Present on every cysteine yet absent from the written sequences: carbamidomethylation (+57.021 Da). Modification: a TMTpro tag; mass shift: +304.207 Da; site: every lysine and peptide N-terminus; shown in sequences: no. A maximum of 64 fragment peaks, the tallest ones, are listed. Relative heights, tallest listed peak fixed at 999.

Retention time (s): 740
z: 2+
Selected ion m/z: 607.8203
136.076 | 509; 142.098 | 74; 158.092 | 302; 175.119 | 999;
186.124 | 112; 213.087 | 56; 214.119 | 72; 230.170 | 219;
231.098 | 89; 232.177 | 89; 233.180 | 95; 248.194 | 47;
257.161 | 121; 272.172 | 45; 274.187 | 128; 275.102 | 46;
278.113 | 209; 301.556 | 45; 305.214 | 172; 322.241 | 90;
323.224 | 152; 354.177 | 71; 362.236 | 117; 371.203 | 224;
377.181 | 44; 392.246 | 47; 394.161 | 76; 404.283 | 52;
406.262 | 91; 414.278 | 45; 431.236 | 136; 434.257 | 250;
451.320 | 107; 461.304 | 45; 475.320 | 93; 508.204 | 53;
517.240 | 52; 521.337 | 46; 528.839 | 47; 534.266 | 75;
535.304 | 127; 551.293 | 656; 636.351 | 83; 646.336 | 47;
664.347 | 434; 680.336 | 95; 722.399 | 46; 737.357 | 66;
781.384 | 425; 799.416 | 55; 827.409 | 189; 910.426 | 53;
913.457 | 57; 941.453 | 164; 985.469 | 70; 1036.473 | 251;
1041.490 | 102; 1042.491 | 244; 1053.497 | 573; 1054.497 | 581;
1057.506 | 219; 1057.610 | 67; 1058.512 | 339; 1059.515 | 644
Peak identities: 175.119: y1 +R, 274.187: y2 +V, 551.293: y4 +YN, 680.336: y5 +E, 781.384: y6 +T, 434.257: b1 +E, 535.304: b2 +T, 664.347: b3 +E, 827.409: b4 +Y, 941.453: b5 +N, 158.092: y1-NH3, 257.161: y2-NH3, 371.203: y3-NH3, 534.266: y4-NH3, 646.336: b3-H2O, 406.262: a1, 636.351: a3, 799.416: a4, 913.457: a5, 186.124: int. NV-CO, 213.087: int. TE-H2O, 214.119: int. NV, 231.098: int. TE, 278.113: int. YN, 377.181: int. YNV, 394.161: int. TEY, 508.204: int. TEYN, 136.076: imm(Y), 305.214: intact tag
Likeliest peptide: ETEYNVR (prob. 99%)
Theoretical neutral mass: 1213.6264 Da; Precursor mass error: -0.3 ppm; Matched intensity: 54%; Bonds covered: 6 of 6; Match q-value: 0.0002; Protein match: Arginase-1 (Arg1, P07824); Taxon: Rattus norvegicus; Measured neutral mass: 1213.626 Da; Residues whose order the peaks leave open: none

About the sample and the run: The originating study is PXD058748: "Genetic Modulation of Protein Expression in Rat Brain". The analysed material came from Rattus norvegicus. Conditions of this sample: material: whole brain. Peptides were generated by digestion with trypsin. How were the spectra acquired? On Orbitrap Fusion, using HCD.